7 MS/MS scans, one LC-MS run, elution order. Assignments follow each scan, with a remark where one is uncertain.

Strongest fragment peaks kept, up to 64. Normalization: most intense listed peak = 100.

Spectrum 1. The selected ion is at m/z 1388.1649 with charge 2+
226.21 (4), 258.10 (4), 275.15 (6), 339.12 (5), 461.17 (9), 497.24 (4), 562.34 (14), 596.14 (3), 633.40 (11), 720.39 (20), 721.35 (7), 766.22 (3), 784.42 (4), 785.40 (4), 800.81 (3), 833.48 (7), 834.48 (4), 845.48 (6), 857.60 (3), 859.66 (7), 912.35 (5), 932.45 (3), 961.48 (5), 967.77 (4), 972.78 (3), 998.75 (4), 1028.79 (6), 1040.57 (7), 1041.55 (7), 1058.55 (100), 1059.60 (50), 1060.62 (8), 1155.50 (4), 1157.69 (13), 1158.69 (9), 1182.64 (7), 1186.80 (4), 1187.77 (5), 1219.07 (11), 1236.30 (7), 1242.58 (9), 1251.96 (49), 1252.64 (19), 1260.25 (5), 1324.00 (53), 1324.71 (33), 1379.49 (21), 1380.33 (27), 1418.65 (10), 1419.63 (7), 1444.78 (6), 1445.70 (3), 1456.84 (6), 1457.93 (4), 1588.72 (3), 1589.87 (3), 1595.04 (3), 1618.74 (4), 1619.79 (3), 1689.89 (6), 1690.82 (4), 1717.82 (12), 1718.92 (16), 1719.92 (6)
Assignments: 275.15 [y2] | 461.17 [y4] | 562.34 [y5] | 633.40 [y6] | 720.39 [y7] | 833.48 [y8] | 961.48 [y9] | 1058.55 [y10] | 1157.69 [y11] | 1456.84 [y14] | 1182.64 [b7] | 1418.65 [b9] | 1618.74 [b11] | 1717.82 [b12] | 1040.57 [y10-H2O] | 1252.64 [y12-H2O] | 1379.49 [precursor-H2O++] | 721.35 [y7 iso1] | 834.48 [y8 iso1] | 1059.60 [y10 iso1] | 1158.69 [y11 iso1] | 1419.63 [b9 iso1] | 1457.93 [y14 iso1] | 1619.79 [b11 iso1] | 1718.92 [b12 iso1]
Shortlist:
1. RENFC(+305.07)NIHVSLVPQLSATGEQK (confidence 0.75)

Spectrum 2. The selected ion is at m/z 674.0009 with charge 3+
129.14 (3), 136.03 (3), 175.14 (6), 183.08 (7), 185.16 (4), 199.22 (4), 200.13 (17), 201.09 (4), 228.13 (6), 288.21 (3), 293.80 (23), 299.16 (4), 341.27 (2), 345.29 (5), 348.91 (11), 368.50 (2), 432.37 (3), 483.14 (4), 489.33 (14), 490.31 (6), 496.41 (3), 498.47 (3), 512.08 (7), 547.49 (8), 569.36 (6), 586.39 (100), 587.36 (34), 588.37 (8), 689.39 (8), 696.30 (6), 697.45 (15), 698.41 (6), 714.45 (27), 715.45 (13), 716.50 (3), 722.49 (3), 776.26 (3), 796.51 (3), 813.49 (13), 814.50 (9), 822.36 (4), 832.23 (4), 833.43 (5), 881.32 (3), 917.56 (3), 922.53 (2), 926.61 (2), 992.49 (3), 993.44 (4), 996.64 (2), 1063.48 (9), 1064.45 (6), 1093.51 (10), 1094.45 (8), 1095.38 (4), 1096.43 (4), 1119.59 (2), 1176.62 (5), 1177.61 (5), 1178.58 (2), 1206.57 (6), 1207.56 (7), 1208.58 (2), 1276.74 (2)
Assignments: 496.41 [y4] | 1207.56 [y11] | 586.39 [b5] | 293.80 [b5++] | 714.45 [b6] | 813.49 [b7] | 926.61 [b8] | 696.30 [b6-H2O] | 697.45 [b6-NH3] | 200.13 [a2] | 348.91 [y3 or b6-H2O++] | 587.36 [b5 iso1] | 698.41 [b6-NH3 iso1] | 715.45 [b6 iso1] | 814.50 [b7 iso1]
Shortlist:
1. QVSRDQVLDNAAVQFCAR (confidence 0.90)

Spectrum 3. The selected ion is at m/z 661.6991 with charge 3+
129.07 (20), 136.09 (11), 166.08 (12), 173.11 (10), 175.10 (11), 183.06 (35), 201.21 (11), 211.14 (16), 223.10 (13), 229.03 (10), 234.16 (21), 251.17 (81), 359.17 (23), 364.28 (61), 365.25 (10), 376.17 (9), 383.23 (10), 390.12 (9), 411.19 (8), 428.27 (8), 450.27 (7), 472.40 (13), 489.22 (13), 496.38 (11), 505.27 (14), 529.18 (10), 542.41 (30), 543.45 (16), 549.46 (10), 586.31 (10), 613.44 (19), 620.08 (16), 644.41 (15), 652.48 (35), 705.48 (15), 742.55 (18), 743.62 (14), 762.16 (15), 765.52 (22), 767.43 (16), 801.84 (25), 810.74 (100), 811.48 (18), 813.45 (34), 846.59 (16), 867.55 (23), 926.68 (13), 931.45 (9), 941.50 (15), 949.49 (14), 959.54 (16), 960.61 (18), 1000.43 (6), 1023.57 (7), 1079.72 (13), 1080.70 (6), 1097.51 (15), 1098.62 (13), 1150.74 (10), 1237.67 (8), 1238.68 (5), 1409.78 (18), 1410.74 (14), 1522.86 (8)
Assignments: 175.10 [y1] | 505.27 [y3] | 652.48 [y4] | 765.52 [y5] | 383.23 [y5++] | 1079.72 [y8] | 1150.74 [y9] | 1237.67 [y10] | 1409.78 [y12] | 705.48 [y12++] | 1522.86 [y13] | 762.16 [y13++] | 810.74 [y14++] | 251.17 [b2] | 364.28 [b3] | 183.06 [b3++] | 496.38 [b10++] | 359.17 [y2-H2O] | 926.68 [y16-H2O++] | 613.44 [b6-H2O] | 365.25 [b3 iso1] | 1080.70 [y8 iso1] | 1238.68 [y10 iso1] | 1410.74 [y12 iso1]
Shortlist:
1. LHLPIGDSASNLLFKW(+15.99)R (confidence 0.75)

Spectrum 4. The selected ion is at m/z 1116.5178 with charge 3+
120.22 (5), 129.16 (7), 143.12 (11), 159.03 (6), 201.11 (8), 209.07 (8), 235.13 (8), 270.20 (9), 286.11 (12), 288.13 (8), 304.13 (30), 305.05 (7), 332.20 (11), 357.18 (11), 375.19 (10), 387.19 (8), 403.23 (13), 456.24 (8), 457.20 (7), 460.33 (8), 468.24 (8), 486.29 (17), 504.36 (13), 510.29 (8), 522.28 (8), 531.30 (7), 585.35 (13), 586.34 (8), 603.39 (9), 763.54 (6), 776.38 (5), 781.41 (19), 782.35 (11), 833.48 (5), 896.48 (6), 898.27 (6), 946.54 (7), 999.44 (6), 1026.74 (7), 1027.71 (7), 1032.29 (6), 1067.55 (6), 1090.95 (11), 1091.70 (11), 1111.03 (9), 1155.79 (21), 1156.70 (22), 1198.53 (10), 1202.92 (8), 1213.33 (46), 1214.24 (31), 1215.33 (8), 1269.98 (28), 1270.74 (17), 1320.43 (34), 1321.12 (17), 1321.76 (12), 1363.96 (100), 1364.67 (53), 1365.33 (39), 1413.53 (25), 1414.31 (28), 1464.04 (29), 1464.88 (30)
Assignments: nothing assigned
Shortlist: no confident match

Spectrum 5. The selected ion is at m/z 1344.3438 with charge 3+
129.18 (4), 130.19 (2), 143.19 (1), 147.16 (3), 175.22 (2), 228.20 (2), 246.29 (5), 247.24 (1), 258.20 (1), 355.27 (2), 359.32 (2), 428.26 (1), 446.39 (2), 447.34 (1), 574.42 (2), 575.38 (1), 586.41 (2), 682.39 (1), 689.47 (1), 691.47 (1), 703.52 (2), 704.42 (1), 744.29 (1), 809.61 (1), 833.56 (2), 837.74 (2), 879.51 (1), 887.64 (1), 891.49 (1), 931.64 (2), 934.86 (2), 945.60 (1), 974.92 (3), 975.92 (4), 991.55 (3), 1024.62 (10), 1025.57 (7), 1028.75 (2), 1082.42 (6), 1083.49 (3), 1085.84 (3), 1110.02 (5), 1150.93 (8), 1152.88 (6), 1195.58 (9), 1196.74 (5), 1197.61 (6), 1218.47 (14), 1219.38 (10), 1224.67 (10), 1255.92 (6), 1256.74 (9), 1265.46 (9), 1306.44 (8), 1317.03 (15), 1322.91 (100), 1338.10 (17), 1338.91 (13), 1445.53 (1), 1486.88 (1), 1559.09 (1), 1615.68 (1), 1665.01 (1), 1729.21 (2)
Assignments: 147.16 [y1] | 246.29 [y2] | 446.39 [y4] | 833.56 [y7] | 1255.92 [y11] | 974.92 [y17++] | 1024.62 [y18++] | 1082.42 [y19++] | 1150.93 [y20++] | 1152.88 [b30+++] | 1195.58 [b31+++] | 1224.67 [b32+++] | 129.18 [y1-H2O] | 1256.74 [b33-NH3+++ or b33-H2O+++] | 1306.44 [y34+++ or y23-H2O++] | 1338.10 [precursor-H2O+++]
Shortlist:
1. ISM(+15.99)FCHVNPEQVICIHDVSSTYRVPVLLEEQ(+0.98)SIVK at M+1 (confidence 0.85)

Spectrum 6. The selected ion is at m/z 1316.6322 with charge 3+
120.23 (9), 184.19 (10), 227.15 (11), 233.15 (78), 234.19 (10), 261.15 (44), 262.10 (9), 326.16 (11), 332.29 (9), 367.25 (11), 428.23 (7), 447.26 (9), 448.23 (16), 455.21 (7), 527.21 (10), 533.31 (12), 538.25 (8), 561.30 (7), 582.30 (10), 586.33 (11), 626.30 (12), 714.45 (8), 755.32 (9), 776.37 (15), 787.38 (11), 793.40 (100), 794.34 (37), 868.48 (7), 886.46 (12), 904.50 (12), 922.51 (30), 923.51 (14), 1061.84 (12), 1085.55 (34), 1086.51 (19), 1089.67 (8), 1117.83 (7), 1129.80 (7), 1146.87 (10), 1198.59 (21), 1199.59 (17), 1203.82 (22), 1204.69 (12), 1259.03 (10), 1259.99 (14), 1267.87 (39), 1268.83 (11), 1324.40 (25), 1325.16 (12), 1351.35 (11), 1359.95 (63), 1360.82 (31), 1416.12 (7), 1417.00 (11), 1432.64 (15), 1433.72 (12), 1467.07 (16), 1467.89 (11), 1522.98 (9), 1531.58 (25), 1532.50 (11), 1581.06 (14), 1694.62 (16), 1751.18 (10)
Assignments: 367.25 [y3] | 184.19 [y3++] | 582.30 [y5] | 793.40 [y7] | 922.51 [y8] | 1085.55 [y9] | 1198.59 [y10] | 1432.64 [y12] | 1089.67 [y18++] | 1146.87 [y19++] | 1359.95 [y23++] | 1417.00 [y24++] | 1467.07 [y25++] | 1531.58 [y26++] | 1694.62 [y29++] | 1129.80 [y29+++] | 1751.18 [y31++] | 261.15 [b2] | 332.29 [b3] | 447.26 [b4] | 561.30 [b6] | 787.38 [b8] | 886.46 [b9] | 776.37 [y7-NH3] | 904.50 [y8-H2O] | 1351.35 [y23-H2O++] | 1522.98 [y26-H2O++] | 868.48 [b9-H2O] | 233.15 [a2] | 533.31 [a6] | 1259.03 [b23++ or y21-H2O++] | 1267.87 [y34+++ or y21++] | 794.34 [y7 iso1] | 923.51 [y8 iso1] | 1086.51 [y9 iso1] | 1199.59 [y10 iso1] | 1433.72 [y12 iso1]
Shortlist:
1. FIADGGPEVETIALQNN(+0.98)RENQAFSFLYEPNSQGYK (confidence 0.30)
2. FIADGGPEVETIALQNNREN(+0.98)QAFSFLYEPNSQGYK (confidence 0.15)
3. FIADGGPEVETIALQN(+0.98)NRENQAFSFLYEPNSQGYK (confidence 0.15)
4. FIADGGPEVETIALQ(+0.98)NNRENQAFSFLYEPNSQGYK (confidence 0.15)
These differ only in where the modification sits.

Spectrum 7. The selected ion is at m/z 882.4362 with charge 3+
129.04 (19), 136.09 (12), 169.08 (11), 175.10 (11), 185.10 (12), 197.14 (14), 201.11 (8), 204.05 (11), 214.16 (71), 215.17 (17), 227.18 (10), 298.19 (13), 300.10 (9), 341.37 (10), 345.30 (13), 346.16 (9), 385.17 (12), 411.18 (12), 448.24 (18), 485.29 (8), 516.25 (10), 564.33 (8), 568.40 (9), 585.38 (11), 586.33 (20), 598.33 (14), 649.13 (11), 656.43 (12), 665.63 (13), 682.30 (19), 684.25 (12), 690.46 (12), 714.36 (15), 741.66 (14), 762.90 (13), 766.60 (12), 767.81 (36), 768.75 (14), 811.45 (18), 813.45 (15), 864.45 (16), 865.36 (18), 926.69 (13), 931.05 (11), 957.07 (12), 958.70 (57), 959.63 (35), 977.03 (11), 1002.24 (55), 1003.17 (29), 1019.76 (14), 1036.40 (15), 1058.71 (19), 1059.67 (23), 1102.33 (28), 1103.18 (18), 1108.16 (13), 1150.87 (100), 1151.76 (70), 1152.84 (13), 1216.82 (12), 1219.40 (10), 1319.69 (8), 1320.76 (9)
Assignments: 204.05 [y2] | 448.24 [y4] | 1019.76 [y8] | 1319.69 [y11] | 958.70 [y16++] | 1002.24 [y17++] | 1058.71 [y18++] | 1102.33 [y19++] | 1150.87 [y20++] | 767.81 [y20+++] | 214.16 [b2] | 345.30 [b3] | 762.90 [b14++] | 813.45 [b15++] | 129.04 [y1-H2O] | 197.14 [b2-NH3]
Shortlist:
1. VNMPSLSPAELWQATNRWDLMGK at M+1 (confidence 0.60)
2. VNMPSLSPAELWQ(+0.98)ATNRWDLMGK (confidence 0.15)
3. VNMPSLSPAELWQATN(+0.98)RWDLMGK (confidence 0.05)

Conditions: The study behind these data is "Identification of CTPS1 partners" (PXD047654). The sample was taken from Homo sapiens. The study asks which proteins associate with the CTP synthetase CTPS1. GFP-tagged CTPS1 or GFP alone was stably expressed in CTPS1-knockout HEK293T cells and pulled down with anti-GFP beads for interactor identification by LC-MS/MS, with four independent samples per bait. Sample details: strain: HEK293T; material: cells; extract: GFP-Trap immunoprecipitate, on-bead tryptic digest. Protein cleavage by trypsin. How were the spectra acquired? On Orbitrap Fusion, using HCD. Low-resolution MS/MS; allow 0.5 m/z on fragment masses.